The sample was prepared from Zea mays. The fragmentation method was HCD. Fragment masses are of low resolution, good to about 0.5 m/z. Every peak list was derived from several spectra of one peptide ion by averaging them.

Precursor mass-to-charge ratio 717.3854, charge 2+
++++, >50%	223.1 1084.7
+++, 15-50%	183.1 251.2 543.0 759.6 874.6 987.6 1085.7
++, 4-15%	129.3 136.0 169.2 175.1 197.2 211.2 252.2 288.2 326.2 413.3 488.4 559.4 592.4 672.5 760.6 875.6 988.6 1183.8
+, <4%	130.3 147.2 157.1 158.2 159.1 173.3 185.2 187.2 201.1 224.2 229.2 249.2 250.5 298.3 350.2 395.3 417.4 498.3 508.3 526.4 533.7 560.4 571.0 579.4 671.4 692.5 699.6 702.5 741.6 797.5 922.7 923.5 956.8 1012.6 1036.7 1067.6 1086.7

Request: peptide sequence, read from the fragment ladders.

The uncharged mass of the precursor at m/z 717.3854 (2+) is 1432.756 Da.

y series, C-terminal end first, starting from the mass of water plus a proton (19.018):
y1 175.1: +156.1 = R
y2 288.2: +113.1 = L/I
y3 417.4: +129.2 = E
y4 488.4: +71.0 = A
y5 559.4: +71.0 = A
y6 672.5: +113.1 = L/I
y7 759.6: +87.1 = S
y8 874.6: +115.0 = D
y9 987.6: +113.0 = L/I
y10 1084.7: +97.1 = P
y11 1183.8: +99.1 = V
Intact peptide (MH+) less the final y ion: 250.0 = a gap that could be C + F, or C + M(+15.99), or H + L/I, or S + Y

The b ladder begins at 1.007 (a proton) and is read from the N-terminus:
b2 251.2: +250.2 = a gap that could be C + F, or C + M(+15.99), or H + L/I, or S + Y
b3 350.2: +99.0 = V
b5 560.4: +210.2 = a gap that could be L/I + P
b 875.6: +315.2 = a gap that could be E + W

These singly charged ions give only part of the sequence: <gap 250.2>VPLDSLAAELR. Any L could be I.

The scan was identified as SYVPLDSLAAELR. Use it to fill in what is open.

250.2 = SY (calculated 250.095)
Peptide mass: 1432.756 Da (calculated).

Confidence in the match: 99%
Interpreted peaks:
y1-H2O: 157.1
y1: 175.1
a2: 223.1
b2: 251.2
y2: 288.2
b3: 350.2
y3: 417.4
y4: 488.4
y10++: 543.0
y5: 559.4
b5: 560.4
y11++: 592.4
y6: 672.5
y7: 759.6
y7 isotope: 760.6
y8: 874.6
b8: 875.6
y9: 987.6
y9 isotope: 988.6
y10-NH3: 1067.6
y10: 1084.7
y10 isotope: 1085.7
y11: 1183.8